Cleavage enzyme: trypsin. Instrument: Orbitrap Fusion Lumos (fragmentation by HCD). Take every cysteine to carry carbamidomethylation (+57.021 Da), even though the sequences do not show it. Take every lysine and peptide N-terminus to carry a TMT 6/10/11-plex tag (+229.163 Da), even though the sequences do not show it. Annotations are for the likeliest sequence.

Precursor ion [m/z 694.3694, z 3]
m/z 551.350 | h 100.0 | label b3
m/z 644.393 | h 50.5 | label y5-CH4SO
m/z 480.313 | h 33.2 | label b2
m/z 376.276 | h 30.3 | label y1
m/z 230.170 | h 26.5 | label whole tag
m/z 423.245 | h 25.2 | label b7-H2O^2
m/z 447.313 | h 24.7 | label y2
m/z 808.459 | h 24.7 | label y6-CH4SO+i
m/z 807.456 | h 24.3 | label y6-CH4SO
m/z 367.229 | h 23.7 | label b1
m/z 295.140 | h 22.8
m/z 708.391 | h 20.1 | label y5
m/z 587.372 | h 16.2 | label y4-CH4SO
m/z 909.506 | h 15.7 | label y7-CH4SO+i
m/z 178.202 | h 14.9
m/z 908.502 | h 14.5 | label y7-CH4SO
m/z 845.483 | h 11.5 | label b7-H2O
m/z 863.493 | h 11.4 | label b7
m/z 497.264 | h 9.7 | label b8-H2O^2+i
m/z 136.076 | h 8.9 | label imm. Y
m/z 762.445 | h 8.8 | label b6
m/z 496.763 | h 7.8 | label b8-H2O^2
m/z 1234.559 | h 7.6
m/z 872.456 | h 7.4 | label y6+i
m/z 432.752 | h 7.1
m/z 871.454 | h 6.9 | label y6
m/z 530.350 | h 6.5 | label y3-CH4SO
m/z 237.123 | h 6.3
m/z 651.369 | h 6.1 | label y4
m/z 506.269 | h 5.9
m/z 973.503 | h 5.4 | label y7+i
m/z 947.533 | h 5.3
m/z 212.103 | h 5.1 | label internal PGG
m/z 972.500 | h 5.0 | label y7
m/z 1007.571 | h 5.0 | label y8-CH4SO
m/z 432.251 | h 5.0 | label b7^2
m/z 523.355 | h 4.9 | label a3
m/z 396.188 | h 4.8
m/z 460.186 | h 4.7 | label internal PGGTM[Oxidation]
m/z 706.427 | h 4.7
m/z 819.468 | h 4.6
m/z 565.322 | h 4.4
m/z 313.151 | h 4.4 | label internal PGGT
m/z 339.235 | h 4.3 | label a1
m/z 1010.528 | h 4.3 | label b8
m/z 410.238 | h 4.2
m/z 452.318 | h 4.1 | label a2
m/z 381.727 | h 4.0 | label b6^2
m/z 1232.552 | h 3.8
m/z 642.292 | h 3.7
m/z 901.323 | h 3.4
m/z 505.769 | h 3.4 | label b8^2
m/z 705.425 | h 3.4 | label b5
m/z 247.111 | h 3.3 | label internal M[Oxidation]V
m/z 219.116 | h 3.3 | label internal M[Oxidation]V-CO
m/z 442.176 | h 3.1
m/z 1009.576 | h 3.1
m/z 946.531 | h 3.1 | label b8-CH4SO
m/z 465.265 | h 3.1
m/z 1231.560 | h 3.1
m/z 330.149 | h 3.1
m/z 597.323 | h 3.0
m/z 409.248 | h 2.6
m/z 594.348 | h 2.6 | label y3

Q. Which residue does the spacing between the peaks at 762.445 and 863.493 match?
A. Peak-to-peak difference 101.048; matches threonine (T), residue mass 101.048.

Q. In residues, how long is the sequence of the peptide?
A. Residues: 16.

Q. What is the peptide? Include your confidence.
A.
1) HLAPGGTM[Oxidation]VTYGGM[Oxidation]AK - firm, 99%

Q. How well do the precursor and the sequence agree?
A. The calculated value is m/z 694.3690, and the resulting error is +0.6 ppm.

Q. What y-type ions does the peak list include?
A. y1, y2, y3, y4, y5, y6 and y7.

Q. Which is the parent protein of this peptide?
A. Enoyl-[acyl-carrier-protein] reductase, mitochondrial (Mecr, Q9DCS3), residues 275 to 290.